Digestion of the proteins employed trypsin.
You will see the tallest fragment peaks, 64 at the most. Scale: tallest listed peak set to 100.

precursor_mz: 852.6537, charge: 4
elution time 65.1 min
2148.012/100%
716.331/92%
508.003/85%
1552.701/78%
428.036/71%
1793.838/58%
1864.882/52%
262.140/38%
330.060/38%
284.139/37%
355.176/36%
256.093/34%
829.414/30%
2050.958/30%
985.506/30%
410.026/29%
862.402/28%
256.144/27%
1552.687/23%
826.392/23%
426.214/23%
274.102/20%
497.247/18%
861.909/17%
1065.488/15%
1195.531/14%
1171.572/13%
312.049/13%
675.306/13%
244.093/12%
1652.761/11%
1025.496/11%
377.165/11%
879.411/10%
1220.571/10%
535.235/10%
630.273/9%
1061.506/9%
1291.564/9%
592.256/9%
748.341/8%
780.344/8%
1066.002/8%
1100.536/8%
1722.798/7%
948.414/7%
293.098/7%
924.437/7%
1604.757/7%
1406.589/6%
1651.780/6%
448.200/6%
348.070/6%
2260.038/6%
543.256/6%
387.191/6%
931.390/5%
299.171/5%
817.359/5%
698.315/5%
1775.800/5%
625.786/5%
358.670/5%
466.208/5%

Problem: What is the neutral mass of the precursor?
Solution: With 1.00728 as the proton mass, (m/z − 1.00728) × 4 = 3406.586 Da.

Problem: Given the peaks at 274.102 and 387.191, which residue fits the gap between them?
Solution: That is a gap of 113.089, so it matches leucine or isoleucine (L/I) (residue mass 113.084).

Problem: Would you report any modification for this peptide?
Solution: No, there is none to report.

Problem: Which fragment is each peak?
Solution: 262.14 -> y2, 377.17 -> y3, 448.20 -> y4, 535.24 -> y5, 592.26 -> y6, 1195.53 -> y12, 748.34 -> y15(2+), 1552.70 -> y16, 1651.78 -> y17, 826.39 -> y17(2+), 1722.80 -> y18, 861.91 -> y18(2+), 1793.84 -> y19, 1864.88 -> y20, 2050.96 -> y21, 2148.01 -> y22, 274.10 -> b3, 387.19 -> b4, 630.27 -> b6, 948.41 -> b9, 1061.51 -> b10, 675.31 -> y7-H2O, 1775.80 -> y19-H2O, 924.44 -> y20-NH3(2+), 1065.49 -> y22-H2O(2+), 1066.00 -> y22-NH3(2+), 256.09 -> b3-H2O, 931.39 -> b9-NH3, 1220.57 -> b24-NH3(2+), 244.09 -> int NE, 256.14 -> int PW-CO, 284.14 -> int PW, 299.17 -> int AIN, 355.18 -> int PWA, 426.21 -> int PWAA

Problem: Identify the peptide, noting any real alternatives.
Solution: DSAINEGFNIAQPWAAAVGSGRPFSGNTGSADDK
Certainty: very strong, 99%
Also possible: -

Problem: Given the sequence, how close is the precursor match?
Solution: The error is +1.3 ppm, given a calculated m/z of 852.6526.

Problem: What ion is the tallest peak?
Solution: Peak m/z 2148.012 -> y22: the last 22 residues (PWAAAVGSGRPFSGNTGSADDK), charge 1+.

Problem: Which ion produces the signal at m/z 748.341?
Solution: Peak m/z 748.341 -> y15(2+): the last 15 residues (SGRPFSGNTGSADDK), charge 2+.